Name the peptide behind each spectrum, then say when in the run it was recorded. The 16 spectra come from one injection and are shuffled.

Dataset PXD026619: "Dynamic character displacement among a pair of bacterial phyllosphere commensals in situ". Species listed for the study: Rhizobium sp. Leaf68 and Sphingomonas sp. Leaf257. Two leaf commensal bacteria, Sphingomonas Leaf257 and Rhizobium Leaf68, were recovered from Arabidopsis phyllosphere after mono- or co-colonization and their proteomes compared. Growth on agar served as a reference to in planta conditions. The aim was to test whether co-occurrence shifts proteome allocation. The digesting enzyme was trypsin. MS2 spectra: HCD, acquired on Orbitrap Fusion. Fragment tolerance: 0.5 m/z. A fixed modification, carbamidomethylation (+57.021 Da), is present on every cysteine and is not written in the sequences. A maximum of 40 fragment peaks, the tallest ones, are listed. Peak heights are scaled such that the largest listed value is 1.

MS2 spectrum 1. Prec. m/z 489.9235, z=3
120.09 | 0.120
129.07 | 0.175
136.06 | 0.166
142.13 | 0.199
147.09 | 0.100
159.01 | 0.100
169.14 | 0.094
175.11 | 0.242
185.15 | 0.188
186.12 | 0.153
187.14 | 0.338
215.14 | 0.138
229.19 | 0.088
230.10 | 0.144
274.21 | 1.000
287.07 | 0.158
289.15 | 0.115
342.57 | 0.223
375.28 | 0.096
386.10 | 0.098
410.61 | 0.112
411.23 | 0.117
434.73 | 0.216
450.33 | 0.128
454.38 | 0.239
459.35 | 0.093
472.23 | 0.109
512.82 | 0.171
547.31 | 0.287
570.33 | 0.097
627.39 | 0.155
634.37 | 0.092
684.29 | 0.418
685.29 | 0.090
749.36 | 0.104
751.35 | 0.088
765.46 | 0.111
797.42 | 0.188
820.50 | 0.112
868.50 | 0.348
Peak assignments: 175.11 -> y1; 274.21 -> y2; 547.31 -> y5; 684.29 -> y6; 797.42 -> y7; 868.50 -> y8; 434.73 -> y8^2; 512.82 -> y10^2; 570.33 -> y11^2; 627.39 -> y12^2; 215.14 -> b2; 187.14 -> a2; 342.57 -> y6^2 or y10^3; 685.29 -> y6 M+1
Proposed peptide: LTNDGVAIHASDVR
Probability: 0.99
tR = 33.1 min

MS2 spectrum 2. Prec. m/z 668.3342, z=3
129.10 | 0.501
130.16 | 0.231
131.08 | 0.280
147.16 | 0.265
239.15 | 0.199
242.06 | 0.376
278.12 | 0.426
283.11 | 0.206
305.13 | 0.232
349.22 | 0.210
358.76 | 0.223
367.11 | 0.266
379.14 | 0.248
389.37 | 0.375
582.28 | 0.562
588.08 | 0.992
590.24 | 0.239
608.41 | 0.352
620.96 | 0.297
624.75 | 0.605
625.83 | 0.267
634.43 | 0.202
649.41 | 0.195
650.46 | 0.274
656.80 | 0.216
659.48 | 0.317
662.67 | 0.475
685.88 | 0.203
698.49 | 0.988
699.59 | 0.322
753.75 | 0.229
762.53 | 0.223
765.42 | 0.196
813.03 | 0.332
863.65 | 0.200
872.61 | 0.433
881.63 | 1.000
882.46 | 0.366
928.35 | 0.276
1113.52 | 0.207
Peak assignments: 147.16 -> y1; 278.12 -> y2; 634.43 -> y5; 765.42 -> y6; 928.35 -> y7; 1113.52 -> y10; 698.49 -> y13^2; 762.53 -> y14^2; 813.03 -> y15^2; 881.63 -> y16^2; 588.08 -> y16^3; 242.06 -> b2; 379.14 -> b3; 608.41 -> b5; 305.13 -> b5^2; 863.65 -> b16^2; 129.10 -> y1-H2O; 590.24 -> b5-H2O; 662.67 -> precursor-H2O^3
Proposed peptide: IQHTQPGKGGAYMQVEMK
Probability: 0.99
tR = 32.5 min

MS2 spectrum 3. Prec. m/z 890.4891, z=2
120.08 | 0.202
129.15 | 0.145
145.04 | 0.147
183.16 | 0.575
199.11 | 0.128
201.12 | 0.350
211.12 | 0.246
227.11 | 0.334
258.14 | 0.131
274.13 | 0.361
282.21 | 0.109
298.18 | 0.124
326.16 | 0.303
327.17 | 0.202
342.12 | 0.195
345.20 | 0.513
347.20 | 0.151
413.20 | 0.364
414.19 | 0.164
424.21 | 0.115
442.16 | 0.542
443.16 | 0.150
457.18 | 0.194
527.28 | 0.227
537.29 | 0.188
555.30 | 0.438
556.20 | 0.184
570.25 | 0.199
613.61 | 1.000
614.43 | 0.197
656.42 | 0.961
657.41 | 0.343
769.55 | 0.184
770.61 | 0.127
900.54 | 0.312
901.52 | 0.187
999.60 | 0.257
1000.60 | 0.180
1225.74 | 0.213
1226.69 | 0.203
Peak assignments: 347.20 -> y3; 656.42 -> y6; 769.55 -> y7; 900.54 -> y8; 999.60 -> y9; 1225.74 -> y11; 613.61 -> y11^2; 145.04 -> b2; 274.13 -> b3; 345.20 -> b4; 442.16 -> b5; 555.30 -> b6; 258.14 -> y2-H2O; 424.21 -> b5-H2O; 537.29 -> b6-H2O; 527.28 -> a6; 443.16 -> b5 M+1; 556.20 -> b6 M+1; 657.41 -> y6 M+1; 901.52 -> y8 M+1; 1000.60 -> y9 M+1; 1226.69 -> y11 M+1
Proposed peptide: SGEAPIPEVMIPLVATR
Probability: 0.99
tR = 102.5 min

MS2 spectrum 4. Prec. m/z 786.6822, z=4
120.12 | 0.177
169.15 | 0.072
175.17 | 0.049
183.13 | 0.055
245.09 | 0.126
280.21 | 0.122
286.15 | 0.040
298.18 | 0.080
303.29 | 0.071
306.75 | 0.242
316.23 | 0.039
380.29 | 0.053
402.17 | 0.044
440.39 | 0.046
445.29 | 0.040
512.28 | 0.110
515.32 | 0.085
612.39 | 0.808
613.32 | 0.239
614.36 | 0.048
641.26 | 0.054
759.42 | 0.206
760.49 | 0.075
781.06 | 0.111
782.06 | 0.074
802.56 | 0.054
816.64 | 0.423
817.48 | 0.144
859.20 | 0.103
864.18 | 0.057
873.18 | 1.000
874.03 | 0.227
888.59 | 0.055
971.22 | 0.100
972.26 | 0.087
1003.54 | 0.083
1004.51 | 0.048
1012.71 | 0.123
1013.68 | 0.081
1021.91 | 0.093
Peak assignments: 175.17 -> y1; 303.29 -> y2; 402.17 -> y3; 515.32 -> y4; 612.39 -> y5; 306.75 -> y5^2; 759.42 -> y6; 380.29 -> y6^2; 1003.54 -> y8; 440.39 -> b8^2; 781.06 -> b14^2; 816.64 -> b15^2; 873.18 -> b16^2; 971.22 -> b18^2; 1021.91 -> b19^2; 286.15 -> y2-NH3; 864.18 -> b16-H2O^2; 1012.71 -> b19-H2O^2; 120.12 -> imm(F); 613.32 -> y5 M+1; 760.49 -> y6 M+1; 1004.51 -> y8 M+1
Proposed peptide: VRPQETAPFLVGQHAIPVTVDEFPLVQR
Probability: 0.99
tR = 98.7 min

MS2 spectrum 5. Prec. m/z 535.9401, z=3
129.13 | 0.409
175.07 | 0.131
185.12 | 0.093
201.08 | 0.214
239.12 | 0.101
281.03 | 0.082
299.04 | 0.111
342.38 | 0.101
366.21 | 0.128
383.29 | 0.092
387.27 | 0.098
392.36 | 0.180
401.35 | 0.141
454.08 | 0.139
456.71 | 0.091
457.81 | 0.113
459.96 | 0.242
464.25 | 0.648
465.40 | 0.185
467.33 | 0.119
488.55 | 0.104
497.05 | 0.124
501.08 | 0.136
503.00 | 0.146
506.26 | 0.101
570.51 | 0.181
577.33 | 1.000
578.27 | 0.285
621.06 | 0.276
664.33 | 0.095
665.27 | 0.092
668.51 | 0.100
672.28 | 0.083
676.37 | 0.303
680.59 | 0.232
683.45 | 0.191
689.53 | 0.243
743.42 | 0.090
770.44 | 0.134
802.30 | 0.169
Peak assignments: 175.07 -> y1; 464.25 -> y4; 577.33 -> y5; 676.37 -> y6; 570.51 -> y10^2; 621.06 -> y11^2; 689.53 -> y12^2; 366.21 -> b3; 467.33 -> b4; 802.30 -> b7; 456.71 -> b8-H2O^2; 506.26 -> b9-H2O^2; 201.08 -> a2; 465.40 -> y4 M+1; 578.27 -> y5 M+1
Proposed peptide: VEHTYGDKVLSAMR
Probability: 0.99
tR = 41.5 min

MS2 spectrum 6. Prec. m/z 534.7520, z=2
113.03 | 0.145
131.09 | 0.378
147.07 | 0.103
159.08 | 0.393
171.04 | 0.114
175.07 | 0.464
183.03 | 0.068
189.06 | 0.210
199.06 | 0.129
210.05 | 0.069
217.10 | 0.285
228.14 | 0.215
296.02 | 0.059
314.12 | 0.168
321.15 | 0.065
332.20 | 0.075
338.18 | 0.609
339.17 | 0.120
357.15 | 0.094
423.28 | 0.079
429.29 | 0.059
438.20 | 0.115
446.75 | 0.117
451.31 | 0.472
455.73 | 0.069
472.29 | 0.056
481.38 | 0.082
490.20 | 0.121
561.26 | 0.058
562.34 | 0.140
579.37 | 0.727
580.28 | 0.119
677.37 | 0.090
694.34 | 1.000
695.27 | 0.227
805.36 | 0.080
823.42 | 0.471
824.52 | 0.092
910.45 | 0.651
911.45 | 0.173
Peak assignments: 175.07 -> y1; 338.18 -> y2; 451.31 -> y3; 579.37 -> y4; 694.34 -> y5; 823.42 -> y6; 910.45 -> y7; 455.73 -> y7^2; 159.08 -> b2; 490.20 -> b5; 321.15 -> y2-NH3; 561.26 -> y4-H2O; 562.34 -> y4-NH3; 677.37 -> y5-NH3; 805.36 -> y6-H2O; 446.75 -> y7-H2O^2; 228.14 -> b3-H2O; 357.15 -> b4-H2O; 472.29 -> b5-H2O; 131.09 -> a2; 580.28 -> y4 M+1; 695.27 -> y5 M+1; 824.52 -> y6 M+1; 911.45 -> y7 M+1
Proposed peptide: ASSEDQLYR
Probability: 0.99
tR = 22.4 min

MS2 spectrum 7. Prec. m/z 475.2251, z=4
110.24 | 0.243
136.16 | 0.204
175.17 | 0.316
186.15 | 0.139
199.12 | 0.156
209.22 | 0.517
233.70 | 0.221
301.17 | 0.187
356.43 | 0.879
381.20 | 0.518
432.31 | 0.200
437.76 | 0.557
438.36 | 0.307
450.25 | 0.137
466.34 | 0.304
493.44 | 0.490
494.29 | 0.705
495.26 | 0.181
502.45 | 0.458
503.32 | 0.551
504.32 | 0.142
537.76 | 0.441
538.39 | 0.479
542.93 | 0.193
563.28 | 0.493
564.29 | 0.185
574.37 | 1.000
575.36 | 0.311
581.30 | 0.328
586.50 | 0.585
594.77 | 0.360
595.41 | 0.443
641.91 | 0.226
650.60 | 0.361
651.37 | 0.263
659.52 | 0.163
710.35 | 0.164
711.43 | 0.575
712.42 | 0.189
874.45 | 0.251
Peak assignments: 175.17 -> y1; 432.31 -> y3; 503.32 -> y4; 574.37 -> y5; 711.43 -> y6; 356.43 -> y6^2; 874.45 -> y7; 437.76 -> y7^2; 502.45 -> y8^2; 537.76 -> y9^2; 659.52 -> y11^2; 209.22 -> b2; 381.20 -> b4; 494.29 -> b5; 581.30 -> b6; 710.35 -> b7; 110.24 -> imm(H); 136.16 -> imm(Y); 495.26 -> b5 M+1; 504.32 -> y4 M+1; 575.36 -> y5 M+1; 712.42 -> y6 M+1
Proposed peptide: AHGDLSENAEYHAAKER
Probability: 0.99
tR = 16.5 min

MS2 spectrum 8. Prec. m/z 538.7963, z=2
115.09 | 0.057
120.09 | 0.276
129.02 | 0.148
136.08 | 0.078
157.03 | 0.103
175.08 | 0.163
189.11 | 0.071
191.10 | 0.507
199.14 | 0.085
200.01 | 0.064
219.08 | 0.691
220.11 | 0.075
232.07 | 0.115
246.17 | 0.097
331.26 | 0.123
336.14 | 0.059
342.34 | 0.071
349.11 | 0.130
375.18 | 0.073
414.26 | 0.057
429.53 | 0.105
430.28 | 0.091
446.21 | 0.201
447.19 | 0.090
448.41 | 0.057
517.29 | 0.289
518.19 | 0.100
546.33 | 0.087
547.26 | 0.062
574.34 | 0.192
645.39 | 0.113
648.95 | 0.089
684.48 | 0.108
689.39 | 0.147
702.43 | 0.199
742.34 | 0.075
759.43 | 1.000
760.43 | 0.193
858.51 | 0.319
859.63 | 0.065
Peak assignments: 175.08 -> y1; 232.07 -> y2; 331.26 -> y3; 430.28 -> y4; 517.29 -> y5; 645.39 -> y6; 702.43 -> y7; 759.43 -> y8; 858.51 -> y9; 219.08 -> b2; 375.18 -> b4; 157.03 -> y1-H2O; 684.48 -> y7-H2O; 742.34 -> y8-NH3; 414.26 -> b5-H2O; 191.10 -> a2; 120.09 -> imm(F); 518.19 -> y5 M+1; 760.43 -> y8 M+1; 859.63 -> y9 M+1
Proposed peptide: AFVGGQSVVGR
Probability: 0.99
tR = 37.7 min

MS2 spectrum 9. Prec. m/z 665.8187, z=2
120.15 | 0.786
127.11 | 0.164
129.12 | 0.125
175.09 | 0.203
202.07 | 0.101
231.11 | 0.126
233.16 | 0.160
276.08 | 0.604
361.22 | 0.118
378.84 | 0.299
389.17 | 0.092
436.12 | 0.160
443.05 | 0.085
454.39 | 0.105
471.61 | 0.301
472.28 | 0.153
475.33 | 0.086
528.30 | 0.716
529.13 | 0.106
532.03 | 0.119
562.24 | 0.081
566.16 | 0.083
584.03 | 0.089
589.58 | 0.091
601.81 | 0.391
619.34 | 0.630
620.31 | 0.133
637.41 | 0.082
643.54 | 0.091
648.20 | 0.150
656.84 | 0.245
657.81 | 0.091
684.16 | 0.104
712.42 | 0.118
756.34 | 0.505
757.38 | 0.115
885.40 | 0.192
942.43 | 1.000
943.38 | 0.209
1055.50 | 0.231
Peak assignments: 175.09 -> y1; 475.33 -> y3; 562.24 -> y4; 619.34 -> y5; 756.34 -> y6; 378.84 -> y6^2; 885.40 -> y7; 942.43 -> y8; 471.61 -> y8^2; 1055.50 -> y9; 528.30 -> y9^2; 601.81 -> y10^2; 637.41 -> y11^2; 129.12 -> b2; 276.08 -> b3; 389.17 -> b4; 712.42 -> b7; 361.22 -> a4; 656.84 -> precursor-H2O^2; 120.15 -> imm(F); 620.31 -> y5 M+1; 757.38 -> y6 M+1; 943.38 -> y8 M+1
Proposed peptide: GAFIGEHGSWNR
Probability: 0.99
tR = 40.2 min

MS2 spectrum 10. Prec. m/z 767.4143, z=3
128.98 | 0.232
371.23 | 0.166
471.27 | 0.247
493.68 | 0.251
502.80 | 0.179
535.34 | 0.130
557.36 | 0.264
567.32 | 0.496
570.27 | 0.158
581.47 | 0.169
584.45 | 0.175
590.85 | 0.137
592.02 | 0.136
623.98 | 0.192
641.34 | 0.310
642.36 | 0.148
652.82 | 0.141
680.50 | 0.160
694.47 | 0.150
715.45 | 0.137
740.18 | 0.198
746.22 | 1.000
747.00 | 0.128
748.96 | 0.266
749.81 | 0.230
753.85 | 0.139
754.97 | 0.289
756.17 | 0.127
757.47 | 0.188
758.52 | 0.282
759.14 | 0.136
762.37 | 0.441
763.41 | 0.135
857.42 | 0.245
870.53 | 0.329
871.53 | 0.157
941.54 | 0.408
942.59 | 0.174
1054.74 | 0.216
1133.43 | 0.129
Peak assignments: 557.36 -> y5; 870.53 -> y8; 941.54 -> y9; 1054.74 -> y10; 584.45 -> y11^2; 371.23 -> b3; 570.27 -> b5; 641.34 -> b6; 857.42 -> b8; 502.80 -> b9^2; 1133.43 -> b10; 567.32 -> b10^2; 623.98 -> b11^2; 680.50 -> b12^2; 471.27 -> a4 or y9^2; 642.36 -> b6 M+1; 871.53 -> y8 M+1; 942.59 -> y9 M+1
Proposed peptide: RVDQAASEM[+15.9949]ELIAGQKPVITK
Probability: 0.99
tR = 45.9 min

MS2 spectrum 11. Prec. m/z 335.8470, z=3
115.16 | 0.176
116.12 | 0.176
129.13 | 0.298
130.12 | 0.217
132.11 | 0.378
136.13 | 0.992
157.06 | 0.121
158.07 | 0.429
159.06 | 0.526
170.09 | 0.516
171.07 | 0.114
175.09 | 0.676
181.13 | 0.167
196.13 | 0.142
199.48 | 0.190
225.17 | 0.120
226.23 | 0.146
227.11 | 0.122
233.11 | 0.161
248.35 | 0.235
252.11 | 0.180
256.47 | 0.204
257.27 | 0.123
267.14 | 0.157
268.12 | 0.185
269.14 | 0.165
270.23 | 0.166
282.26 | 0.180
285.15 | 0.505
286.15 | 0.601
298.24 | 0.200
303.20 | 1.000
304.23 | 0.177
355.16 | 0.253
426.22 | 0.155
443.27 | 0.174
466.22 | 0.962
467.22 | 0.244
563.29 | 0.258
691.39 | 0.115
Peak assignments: 175.09 -> y1; 303.20 -> y2; 466.22 -> y3; 563.29 -> y4; 282.26 -> y4^2; 691.39 -> y6; 443.27 -> b4; 157.06 -> y1-H2O; 285.15 -> y2-H2O; 298.24 -> b2-NH3; 355.16 -> b3-NH3; 158.07 -> b2^2 or y1-NH3; 136.13 -> imm(Y); 159.06 -> imm(W); 467.22 -> y3 M+1
Proposed peptide: WKGAPYQR
Probability: 0.99
tR = 20.7 min

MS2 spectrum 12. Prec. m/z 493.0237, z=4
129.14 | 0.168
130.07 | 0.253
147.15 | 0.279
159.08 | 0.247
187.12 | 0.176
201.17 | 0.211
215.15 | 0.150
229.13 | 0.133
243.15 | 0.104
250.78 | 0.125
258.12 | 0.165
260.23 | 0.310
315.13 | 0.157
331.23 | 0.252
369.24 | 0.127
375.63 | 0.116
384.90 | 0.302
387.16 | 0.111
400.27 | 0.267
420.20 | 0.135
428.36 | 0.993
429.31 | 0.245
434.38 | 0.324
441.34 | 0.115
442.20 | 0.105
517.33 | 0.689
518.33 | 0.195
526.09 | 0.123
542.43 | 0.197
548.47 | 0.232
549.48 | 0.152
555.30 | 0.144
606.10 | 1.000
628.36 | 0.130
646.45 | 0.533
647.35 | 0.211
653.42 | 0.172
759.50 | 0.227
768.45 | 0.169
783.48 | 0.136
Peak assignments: 147.15 -> y1; 260.23 -> y2; 331.23 -> y3; 517.33 -> y4; 646.45 -> y5; 759.50 -> y6; 315.13 -> b3; 428.36 -> b4; 653.42 -> b6; 768.45 -> b7; 384.90 -> b7^2; 434.38 -> b8^2; 548.47 -> b10^2; 606.10 -> b11^2; 130.07 -> y1-NH3; 243.15 -> y2-NH3; 628.36 -> y5-H2O; 400.27 -> a4; 129.14 -> a1 or y1-H2O; 159.08 -> imm(W); 429.31 -> b4 M+1; 518.33 -> y4 M+1; 647.35 -> y5 M+1
Proposed peptide: RASIPKDVDLDLEWALK
Probability: 0.99
tR = 84.1 min

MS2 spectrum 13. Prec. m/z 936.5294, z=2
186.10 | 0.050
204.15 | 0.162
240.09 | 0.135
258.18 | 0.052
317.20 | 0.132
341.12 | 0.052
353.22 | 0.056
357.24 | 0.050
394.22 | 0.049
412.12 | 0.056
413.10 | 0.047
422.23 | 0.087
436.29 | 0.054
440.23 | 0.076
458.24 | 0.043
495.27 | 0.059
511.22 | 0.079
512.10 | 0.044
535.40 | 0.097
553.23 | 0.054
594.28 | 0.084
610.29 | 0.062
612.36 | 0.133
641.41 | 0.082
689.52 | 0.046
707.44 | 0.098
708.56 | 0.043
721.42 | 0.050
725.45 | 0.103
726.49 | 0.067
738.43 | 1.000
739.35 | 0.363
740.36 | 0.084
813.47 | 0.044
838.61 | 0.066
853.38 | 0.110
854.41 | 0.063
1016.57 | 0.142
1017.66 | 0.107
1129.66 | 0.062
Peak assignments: 204.15 -> y2; 317.20 -> y3; 641.41 -> y7; 738.43 -> y8; 853.38 -> y9; 1016.57 -> y10; 1129.66 -> y11; 258.18 -> b3; 357.24 -> b4; 458.24 -> b5; 186.10 -> y2-H2O; 721.42 -> y8-NH3; 240.09 -> b3-H2O; 440.23 -> b5-H2O; 511.22 -> b6-H2O; 612.36 -> b7-H2O; 725.45 -> b8-H2O; 838.61 -> b9-H2O; 739.35 -> y8 M+1; 854.41 -> y9 M+1; 1017.66 -> y10 M+1
Proposed peptide: GTVVTATILYDPPAGVIGK
Probability: 0.99
tR = 88.7 min

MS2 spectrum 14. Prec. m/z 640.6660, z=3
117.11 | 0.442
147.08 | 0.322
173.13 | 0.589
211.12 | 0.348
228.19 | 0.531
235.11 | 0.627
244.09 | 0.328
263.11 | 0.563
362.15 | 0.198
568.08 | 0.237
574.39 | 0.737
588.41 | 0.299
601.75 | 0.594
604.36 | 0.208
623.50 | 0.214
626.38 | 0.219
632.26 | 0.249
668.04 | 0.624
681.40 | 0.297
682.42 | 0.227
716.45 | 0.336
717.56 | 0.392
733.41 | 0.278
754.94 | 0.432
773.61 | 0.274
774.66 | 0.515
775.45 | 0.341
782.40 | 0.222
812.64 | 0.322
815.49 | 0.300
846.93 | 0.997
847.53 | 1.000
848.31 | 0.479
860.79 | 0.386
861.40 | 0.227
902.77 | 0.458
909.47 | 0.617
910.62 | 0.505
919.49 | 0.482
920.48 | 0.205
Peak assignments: 147.08 -> y1; 588.41 -> y5; 716.45 -> y6; 815.49 -> y7; 568.08 -> y10^2; 632.26 -> y11^2; 668.04 -> y12^2; 717.56 -> y13^2; 846.93 -> y16^2; 228.19 -> b2; 623.50 -> y11-H2O^2
Proposed peptide: VQGSDVAEGYVVQGLRDK
Probability: 0.99
tR = 57.3 min

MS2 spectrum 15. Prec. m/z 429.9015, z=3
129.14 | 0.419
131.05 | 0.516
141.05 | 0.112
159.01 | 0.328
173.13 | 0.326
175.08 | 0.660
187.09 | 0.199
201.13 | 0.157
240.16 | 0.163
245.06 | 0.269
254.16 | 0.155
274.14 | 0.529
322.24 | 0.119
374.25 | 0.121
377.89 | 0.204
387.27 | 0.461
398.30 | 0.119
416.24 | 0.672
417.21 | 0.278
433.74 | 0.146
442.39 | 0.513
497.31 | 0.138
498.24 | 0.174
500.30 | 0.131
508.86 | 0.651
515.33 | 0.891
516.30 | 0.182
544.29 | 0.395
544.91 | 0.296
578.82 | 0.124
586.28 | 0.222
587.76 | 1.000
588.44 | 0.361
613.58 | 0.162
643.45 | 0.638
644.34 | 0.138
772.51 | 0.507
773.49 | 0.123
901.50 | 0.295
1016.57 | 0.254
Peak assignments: 175.08 -> y1; 274.14 -> y2; 515.33 -> y4; 643.45 -> y5; 322.24 -> y5^2; 772.51 -> y6; 1016.57 -> y8; 508.86 -> y8^2; 544.29 -> y9^2; 587.76 -> y10^2; 201.13 -> b2; 497.31 -> y4-H2O; 377.89 -> y6-H2O^2; 578.82 -> y10-H2O^2; 254.16 -> b3-H2O; 173.13 -> a2; 442.39 -> b8-H2O^2 or y7-H2O^2; 498.24 -> b5-H2O or y4-NH3; 901.50 -> y7 or b8; 644.34 -> y5 M+1
Proposed peptide: LSADEEKQIVR
Probability: 0.99
tR = 27.7 min

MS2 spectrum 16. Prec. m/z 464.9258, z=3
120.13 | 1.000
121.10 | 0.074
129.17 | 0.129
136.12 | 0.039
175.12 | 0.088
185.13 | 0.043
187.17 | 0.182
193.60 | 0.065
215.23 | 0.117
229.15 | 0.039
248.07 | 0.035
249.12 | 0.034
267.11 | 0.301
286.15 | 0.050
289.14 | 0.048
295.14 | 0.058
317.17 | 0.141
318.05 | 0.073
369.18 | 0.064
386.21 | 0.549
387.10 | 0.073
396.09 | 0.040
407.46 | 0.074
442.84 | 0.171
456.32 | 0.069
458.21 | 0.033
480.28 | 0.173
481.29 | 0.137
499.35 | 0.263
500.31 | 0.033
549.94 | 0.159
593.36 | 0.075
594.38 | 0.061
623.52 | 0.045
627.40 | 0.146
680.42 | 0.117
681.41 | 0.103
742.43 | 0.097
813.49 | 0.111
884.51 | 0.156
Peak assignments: 175.12 -> y1; 289.14 -> y3; 386.21 -> y4; 193.60 -> y4^2; 499.35 -> y5; 627.40 -> y6; 742.43 -> y7; 813.49 -> y8; 407.46 -> y8^2; 884.51 -> y9; 442.84 -> y9^2; 549.94 -> y11^2; 623.52 -> y12^2; 295.14 -> b2; 396.09 -> b3; 369.18 -> y4-NH3; 317.17 -> b6-H2O^2; 267.11 -> a2; 120.13 -> imm(F); 387.10 -> y4 M+1; 500.31 -> y5 M+1
Proposed peptide: FFTLAADKLPGGR
Probability: 0.99
tR = 67.0 min